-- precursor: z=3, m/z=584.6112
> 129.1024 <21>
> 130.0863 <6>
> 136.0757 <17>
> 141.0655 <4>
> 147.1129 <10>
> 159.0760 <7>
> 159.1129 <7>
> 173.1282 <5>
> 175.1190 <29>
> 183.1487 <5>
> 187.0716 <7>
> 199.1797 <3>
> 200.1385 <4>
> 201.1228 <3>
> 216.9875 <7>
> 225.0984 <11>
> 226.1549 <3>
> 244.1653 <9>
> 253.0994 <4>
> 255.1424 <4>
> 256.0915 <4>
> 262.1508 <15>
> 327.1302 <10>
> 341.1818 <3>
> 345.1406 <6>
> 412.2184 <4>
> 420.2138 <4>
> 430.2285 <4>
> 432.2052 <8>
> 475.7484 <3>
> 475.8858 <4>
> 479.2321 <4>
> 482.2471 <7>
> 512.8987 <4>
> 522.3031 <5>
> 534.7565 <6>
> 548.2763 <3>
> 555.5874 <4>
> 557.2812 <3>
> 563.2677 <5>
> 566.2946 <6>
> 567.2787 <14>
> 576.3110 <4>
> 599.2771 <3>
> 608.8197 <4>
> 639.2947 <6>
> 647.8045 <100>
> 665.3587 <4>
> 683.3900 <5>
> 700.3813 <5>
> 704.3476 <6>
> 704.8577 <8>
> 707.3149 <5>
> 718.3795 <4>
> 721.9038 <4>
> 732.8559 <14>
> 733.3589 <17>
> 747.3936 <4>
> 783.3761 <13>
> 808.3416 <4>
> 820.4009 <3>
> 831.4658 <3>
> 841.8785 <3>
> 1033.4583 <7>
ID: ADTGIPESFRDTAESR
Certainty: 99%
PTMs: none
Molecular formula: C72H114N22O29
Theoretical neutral mass: 1750.8122 Da
Intensity explained: 46%
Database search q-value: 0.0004
Protein: Thyroid hormone receptor interactor 11 (Trip11, B2RY51)
Protein's organism: Mus musculus
Peak labels:
- y11++, 647.8045
- y1, 175.1190
- y13++ iso1, 733.3589
- y2, 262.1508
- y13++, 732.8559
- y14++, 783.3761
- b4-H2O, 327.1302
- a2, 159.0760
- b2, 187.0716
- y11-NH3++, 639.2947
- b4, 345.1406
- y9++, 534.7565
- y12++, 704.3476
- y10++, 599.2771

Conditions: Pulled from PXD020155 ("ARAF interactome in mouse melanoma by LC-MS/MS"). Biological source: Mus musculus. Recorded for this sample: strain: NRAS-mutated mouse melanoma cells; material: cultured melanoma cells; medium: HAM F-12 with 10% fetal bovine serum; extract: anti-ARAF immunoprecipitation, on-bead tryptic digest. Proteins were subjected to digestion with trypsin. Note that the data were acquired on Q Exactive HF-X with HCD fragmentation.